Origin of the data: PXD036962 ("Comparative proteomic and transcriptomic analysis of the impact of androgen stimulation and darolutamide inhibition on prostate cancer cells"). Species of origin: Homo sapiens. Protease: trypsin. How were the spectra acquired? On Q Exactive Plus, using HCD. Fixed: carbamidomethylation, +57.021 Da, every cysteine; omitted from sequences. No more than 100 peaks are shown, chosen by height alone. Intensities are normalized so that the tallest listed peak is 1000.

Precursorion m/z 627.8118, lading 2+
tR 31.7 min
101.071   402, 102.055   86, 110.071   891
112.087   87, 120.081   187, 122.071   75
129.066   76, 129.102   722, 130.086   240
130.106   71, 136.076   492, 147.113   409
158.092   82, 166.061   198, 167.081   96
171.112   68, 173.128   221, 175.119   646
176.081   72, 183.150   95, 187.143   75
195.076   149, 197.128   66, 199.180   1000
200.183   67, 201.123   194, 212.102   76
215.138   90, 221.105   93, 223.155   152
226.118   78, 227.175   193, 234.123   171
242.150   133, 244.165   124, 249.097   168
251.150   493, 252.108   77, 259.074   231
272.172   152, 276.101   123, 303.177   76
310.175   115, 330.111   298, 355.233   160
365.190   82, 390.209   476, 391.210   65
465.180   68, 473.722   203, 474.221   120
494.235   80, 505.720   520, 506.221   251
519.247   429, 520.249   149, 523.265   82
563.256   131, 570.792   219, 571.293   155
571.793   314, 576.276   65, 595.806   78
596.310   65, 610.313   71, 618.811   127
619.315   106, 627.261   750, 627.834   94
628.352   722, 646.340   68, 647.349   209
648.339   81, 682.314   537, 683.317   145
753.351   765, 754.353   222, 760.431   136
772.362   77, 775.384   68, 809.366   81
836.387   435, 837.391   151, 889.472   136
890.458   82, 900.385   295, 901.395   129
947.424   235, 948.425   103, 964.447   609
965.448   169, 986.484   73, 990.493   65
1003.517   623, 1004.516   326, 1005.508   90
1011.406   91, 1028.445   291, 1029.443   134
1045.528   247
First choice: LIQM[Oxidation]AYESQR
Confidence: 99%
Lower-ranked matches: -
Modified residues: oxidation on M4 | Formula: C53H87N15O18S | Matched intensity: 42% | Bonds covered: 8 of 9 | From protein: E3 ubiquitin-protein ligase LRSAM1 (LRSAM1, Q6UWE0) | Protein's organism: Homo sapiens | Neutral mass: 1253.609 Da | Order taken from the database: none
Annotation:
m/z 199.18: a2
m/z 753.35: y6
m/z 175.12: y1
m/z 964.45: y8-CH4SO
m/z 682.31: y5
m/z 505.72: y8-H2O++
m/z 136.08: immonium Y
m/z 390.21: y3
m/z 836.39: y7-CH4SO
m/z 519.25: y4
m/z 101.07: immonium Q
m/z 900.39: y7
m/z 1028.45: y8
m/z 506.22: y8-H2O++ isotope
m/z 754.35: y6 isotope
m/z 227.18: b2
m/z 965.45: y8-CH4SO isotope
m/z 355.23: b3
m/z 837.39: y7-CH4SO isotope
m/z 520.25: y4 isotope
m/z 683.32: y5 isotope
m/z 1029.44: y8 isotope
m/z 901.40: y7 isotope
m/z 112.09: immonium R-NH3
m/z 102.06: immonium E
m/z 158.09: y1-NH3
m/z 595.81: precursor-CH4SO++
m/z 303.18: y2
m/z 200.18: a2 isotope
m/z 596.31: precursor-CH4SO++ isotope
m/z 391.21: y3 isotope
Looks chimeric with: NIHESVSAQIR (2+, m/z 627.33): b3 365.19, b4 494.24, y7 760.43, y8 889.47